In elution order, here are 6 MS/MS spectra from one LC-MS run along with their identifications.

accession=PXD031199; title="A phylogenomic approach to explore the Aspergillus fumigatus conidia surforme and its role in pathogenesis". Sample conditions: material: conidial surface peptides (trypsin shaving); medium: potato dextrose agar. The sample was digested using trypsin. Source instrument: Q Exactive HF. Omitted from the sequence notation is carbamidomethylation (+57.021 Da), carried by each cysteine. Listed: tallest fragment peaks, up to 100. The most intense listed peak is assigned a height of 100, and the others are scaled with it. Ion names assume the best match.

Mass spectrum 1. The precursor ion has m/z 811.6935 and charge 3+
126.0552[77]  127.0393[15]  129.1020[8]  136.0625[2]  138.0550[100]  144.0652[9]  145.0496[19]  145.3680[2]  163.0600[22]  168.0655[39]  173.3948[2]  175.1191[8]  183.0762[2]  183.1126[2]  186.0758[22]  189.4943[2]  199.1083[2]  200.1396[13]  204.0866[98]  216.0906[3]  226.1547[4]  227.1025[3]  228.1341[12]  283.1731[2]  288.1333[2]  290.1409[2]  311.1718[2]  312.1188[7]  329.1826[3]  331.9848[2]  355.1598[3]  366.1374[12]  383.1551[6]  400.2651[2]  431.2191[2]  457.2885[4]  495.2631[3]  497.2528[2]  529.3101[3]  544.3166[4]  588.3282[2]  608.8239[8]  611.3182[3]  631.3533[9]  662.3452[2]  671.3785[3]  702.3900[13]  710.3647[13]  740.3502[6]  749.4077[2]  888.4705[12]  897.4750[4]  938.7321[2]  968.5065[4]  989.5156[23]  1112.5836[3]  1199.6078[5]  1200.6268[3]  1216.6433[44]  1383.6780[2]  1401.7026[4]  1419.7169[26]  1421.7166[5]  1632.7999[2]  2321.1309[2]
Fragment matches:
HexNAc fragment oxonium: 138.0550
HexNAc fragment oxonium: 144.0652
HexNAc-2H2O oxonium: 168.0655
y1: 175.1191
HexNAc-H2O oxonium: 186.0758
a2: 200.1396
HexNAc oxonium: 204.0866
PK internal: 226.1547
b2: 228.1341
TW internal: 288.1333
b3-H2O: 311.1718
b3: 329.1826
HexHexNAc oxonium: 366.1374
y3: 400.2651
y4: 457.2885
y9++: 495.2631
b4-H2O: 497.2528
y5: 544.3166
Y0++: 608.8239
y6: 631.3533
y7: 702.3900
Y1++: 710.3647
y8: 888.4705
y9: 989.5156
Y0: 1216.6433
Y1: 1419.7169
Shortlist:
1. N(+1216.42)ITWASSGPKR (prob. 90%)
Calculated monoisotopic mass: 2432.0589 Da

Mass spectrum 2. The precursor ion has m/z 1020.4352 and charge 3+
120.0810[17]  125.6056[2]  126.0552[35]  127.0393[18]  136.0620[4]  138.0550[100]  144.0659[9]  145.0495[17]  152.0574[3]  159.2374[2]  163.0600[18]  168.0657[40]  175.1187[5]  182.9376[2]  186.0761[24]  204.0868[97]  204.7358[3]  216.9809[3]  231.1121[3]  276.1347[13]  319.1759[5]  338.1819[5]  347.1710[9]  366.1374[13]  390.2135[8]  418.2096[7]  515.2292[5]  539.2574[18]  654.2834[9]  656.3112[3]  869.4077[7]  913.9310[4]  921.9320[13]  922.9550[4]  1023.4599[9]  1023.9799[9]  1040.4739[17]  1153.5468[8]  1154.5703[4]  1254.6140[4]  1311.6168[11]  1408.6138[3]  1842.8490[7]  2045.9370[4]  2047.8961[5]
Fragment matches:
imm(F): 120.0810
HexNAc fragment oxonium: 138.0550
HexNAc fragment oxonium: 144.0659
HexNAc-2H2O oxonium: 168.0657
y1: 175.1187
HexNAc-H2O oxonium: 186.0761
HexNAc oxonium: 204.0868
b3: 276.1347
a4: 319.1759
y2: 338.1819
b4: 347.1710
HexHexNAc oxonium: 366.1374
a5: 390.2135
b5: 418.2096
b6-NH3: 515.2292
y4: 539.2574
y5: 654.2834
y12++: 656.3112
y7: 869.4077
Y0++: 921.9320
y9-NH3: 1023.4599
y9: 1040.4739
y10: 1153.5468
y11: 1254.6140
y12: 1311.6168
Y0: 1842.8490
Y1: 2045.9370
Shortlist:
1. GAFAAN(+1216.42)GTLGNSKDSNYR (prob. 90%)
Calculated monoisotopic mass: 3058.2885 Da

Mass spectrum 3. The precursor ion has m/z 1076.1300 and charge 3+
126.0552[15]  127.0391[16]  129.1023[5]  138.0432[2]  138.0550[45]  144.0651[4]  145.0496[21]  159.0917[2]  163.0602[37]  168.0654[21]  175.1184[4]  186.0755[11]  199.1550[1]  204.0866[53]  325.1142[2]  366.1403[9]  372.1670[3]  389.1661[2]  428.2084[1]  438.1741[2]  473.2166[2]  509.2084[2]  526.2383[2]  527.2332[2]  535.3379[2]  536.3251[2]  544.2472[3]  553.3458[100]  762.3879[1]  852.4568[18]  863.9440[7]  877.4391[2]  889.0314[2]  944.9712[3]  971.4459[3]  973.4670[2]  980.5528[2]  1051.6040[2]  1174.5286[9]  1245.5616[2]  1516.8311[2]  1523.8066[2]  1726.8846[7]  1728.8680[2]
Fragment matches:
HexNAc fragment oxonium: 138.0550
HexNAc fragment oxonium: 144.0651
imm(W): 159.0917
HexNAc-2H2O oxonium: 168.0654
y1: 175.1184
HexNAc-H2O oxonium: 186.0755
HexNAc oxonium: 204.0866
HexHexNAc oxonium: 366.1403
b3: 372.1670
b4: 473.2166
b5-H2O: 526.2383
b5-NH3: 527.2332
y5-NH3: 536.3251
b5: 544.2472
y5: 553.3458
Y0++: 762.3879
y8: 852.4568
Y1++: 863.9440
b9: 971.4459
y9: 980.5528
y10: 1051.6040
Y0: 1523.8066
Y1: 1726.8846
Shortlist:
1. AN(+1702.58)WTAKPSDPPALR (prob. 90%)
Calculated monoisotopic mass: 3225.3706 Da

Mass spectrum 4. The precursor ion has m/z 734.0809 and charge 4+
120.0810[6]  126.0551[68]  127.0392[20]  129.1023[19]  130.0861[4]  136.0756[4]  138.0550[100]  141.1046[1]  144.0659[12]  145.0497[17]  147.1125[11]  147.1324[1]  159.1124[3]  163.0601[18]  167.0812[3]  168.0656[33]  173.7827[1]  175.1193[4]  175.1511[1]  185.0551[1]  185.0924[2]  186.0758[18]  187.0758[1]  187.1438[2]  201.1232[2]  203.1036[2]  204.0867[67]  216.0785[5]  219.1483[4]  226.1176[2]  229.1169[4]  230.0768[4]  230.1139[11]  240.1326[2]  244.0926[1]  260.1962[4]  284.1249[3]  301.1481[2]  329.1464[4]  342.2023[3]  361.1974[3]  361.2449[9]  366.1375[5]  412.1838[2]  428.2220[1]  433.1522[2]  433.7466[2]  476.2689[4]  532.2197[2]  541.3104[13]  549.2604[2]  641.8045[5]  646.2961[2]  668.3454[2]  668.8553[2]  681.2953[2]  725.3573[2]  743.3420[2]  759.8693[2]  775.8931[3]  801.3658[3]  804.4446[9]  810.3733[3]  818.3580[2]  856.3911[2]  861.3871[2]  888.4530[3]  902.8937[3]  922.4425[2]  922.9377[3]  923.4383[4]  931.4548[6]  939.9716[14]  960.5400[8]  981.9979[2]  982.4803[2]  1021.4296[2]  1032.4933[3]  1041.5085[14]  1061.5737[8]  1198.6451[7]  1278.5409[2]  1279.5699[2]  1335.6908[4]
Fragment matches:
y1-H2O: 129.1023
y1-NH3: 130.0861
HexNAc fragment oxonium: 138.0550
HexNAc fragment oxonium: 144.0659
y1: 147.1125
HexNAc-2H2O oxonium: 168.0656
HexNAc-H2O oxonium: 186.0758
VT internal: 201.1232
HexNAc oxonium: 204.0867
LD internal: 229.1169
b2: 230.0768
y2: 260.1962
a3: 301.1481
b3: 329.1464
y3: 361.2449
HexHexNAc oxonium: 366.1375
b4-H2O: 412.1838
y4: 476.2689
y13++: 668.3454
b6: 681.2953
y15++: 775.8931
b16-H2O++: 801.3658
y8: 804.4446
b16++: 810.3733
b7: 818.3580
Y0++: 939.9716
y10: 960.5400
Y1++: 1041.5085
y11: 1061.5737
y12: 1198.6451
y13: 1335.6908
Shortlist:
1. DN(+1054.37)VTNHHTGVAGSLDTIK (prob. 90%)
Calculated monoisotopic mass: 2932.2932 Da

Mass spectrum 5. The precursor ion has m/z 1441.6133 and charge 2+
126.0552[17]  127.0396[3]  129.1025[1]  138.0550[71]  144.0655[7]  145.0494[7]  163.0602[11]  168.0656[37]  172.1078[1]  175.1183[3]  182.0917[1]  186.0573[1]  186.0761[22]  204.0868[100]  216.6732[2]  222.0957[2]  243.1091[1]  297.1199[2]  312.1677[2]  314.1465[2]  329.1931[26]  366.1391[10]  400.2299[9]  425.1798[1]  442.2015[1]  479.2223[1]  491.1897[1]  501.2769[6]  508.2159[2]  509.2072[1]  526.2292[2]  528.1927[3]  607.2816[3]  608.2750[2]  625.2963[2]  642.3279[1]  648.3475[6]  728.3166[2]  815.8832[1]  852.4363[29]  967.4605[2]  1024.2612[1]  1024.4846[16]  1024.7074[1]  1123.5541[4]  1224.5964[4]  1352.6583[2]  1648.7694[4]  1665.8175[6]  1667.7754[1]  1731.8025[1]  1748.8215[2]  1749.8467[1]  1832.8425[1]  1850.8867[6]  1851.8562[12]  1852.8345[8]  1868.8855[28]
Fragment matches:
HexNAc fragment oxonium: 138.0550
HexNAc fragment oxonium: 144.0655
HexNAc-2H2O oxonium: 168.0656
a2: 172.1078
y1: 175.1183
b2-H2O: 182.0917
HexNAc-H2O oxonium: 186.0761
HexNAc oxonium: 204.0868
NQ internal: 243.1091
b3-NH3: 297.1199
y3-NH3: 312.1677
b3: 314.1465
y3: 329.1931
HexHexNAc oxonium: 366.1391
y4: 400.2299
b4-NH3: 425.1798
b4: 442.2015
y5: 501.2769
b5-NH3: 526.2292
Hex2HexNAc oxonium: 528.1927
b6-NH3: 625.2963
b6: 642.3279
y6: 648.3475
y8: 852.4363
y9: 967.4605
y10: 1024.4846
y11: 1123.5541
y12: 1224.5964
y13: 1352.6583
Y0: 1665.8175
Y1: 1868.8855
Shortlist:
1. QAN(+1216.42)QTVGDGFFTAPGR (prob. 90%)
Calculated monoisotopic mass: 2881.2135 Da

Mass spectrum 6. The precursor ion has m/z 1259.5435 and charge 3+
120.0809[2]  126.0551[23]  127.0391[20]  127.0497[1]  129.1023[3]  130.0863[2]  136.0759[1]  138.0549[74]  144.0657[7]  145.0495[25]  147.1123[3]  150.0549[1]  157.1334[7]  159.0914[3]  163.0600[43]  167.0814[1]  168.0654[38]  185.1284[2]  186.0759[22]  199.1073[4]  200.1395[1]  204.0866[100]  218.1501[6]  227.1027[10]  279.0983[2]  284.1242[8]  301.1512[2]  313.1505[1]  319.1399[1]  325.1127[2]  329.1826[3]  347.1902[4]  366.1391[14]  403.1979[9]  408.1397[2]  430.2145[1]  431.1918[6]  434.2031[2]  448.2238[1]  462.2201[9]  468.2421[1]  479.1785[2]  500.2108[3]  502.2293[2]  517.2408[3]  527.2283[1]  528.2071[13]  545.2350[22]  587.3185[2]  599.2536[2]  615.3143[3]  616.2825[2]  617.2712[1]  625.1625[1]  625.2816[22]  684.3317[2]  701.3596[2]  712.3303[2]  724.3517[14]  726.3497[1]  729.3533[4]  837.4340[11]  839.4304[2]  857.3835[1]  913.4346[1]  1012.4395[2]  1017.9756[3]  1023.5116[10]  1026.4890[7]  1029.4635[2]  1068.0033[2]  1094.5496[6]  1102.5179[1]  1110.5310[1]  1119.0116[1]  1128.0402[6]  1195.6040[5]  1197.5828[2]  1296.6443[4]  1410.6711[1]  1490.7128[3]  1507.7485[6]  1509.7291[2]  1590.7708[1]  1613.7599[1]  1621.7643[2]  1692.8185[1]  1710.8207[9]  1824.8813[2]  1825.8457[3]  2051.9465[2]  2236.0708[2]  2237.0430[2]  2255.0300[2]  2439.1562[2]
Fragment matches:
imm(F): 120.0809
y1-H2O: 129.1023
y1-NH3: 130.0863
imm(Y): 136.0759
HexNAc fragment oxonium: 138.0549
HexNAc fragment oxonium: 144.0657
y1: 147.1123
a2: 157.1334
imm(W): 159.0914
HexNAc-2H2O oxonium: 168.0654
b2: 185.1284
HexNAc-H2O oxonium: 186.0759
PE-CO internal: 199.1073
y2-H2O: 200.1395
HexNAc oxonium: 204.0866
y2: 218.1501
PE internal: 227.1027
YD internal: 279.0983
PEG internal: 284.1242
y5++: 313.1505
GFN internal: 319.1399
y3-H2O: 329.1826
y3: 347.1902
HexHexNAc oxonium: 366.1391
YDE internal: 408.1397
PEGF internal: 431.1918
y4: 462.2201
b5: 468.2421
YDEA internal: 479.1785
PEGFN internal: 545.2350
a6: 587.3185
b6: 615.3143
y5: 625.2816
a7: 701.3596
b7-NH3: 712.3303
y6: 724.3517
b7: 729.3533
y7: 837.4340
y16++: 913.4346
y18-NH3++: 1017.9756
y8: 1023.5116
y18++: 1026.4890
y9: 1094.5496
y10: 1195.6040
y11: 1296.6443
y12: 1410.6711
y13-NH3: 1490.7128
y13: 1507.7485
y14: 1621.7643
y16: 1825.8457
y18: 2051.9465
Y0: 2236.0708
Y1: 2439.1562
Shortlist:
1. AIPEGFNPN(+1540.53)TTAWLVYDEAK (prob. 90%)
Calculated monoisotopic mass: 3775.6133 Da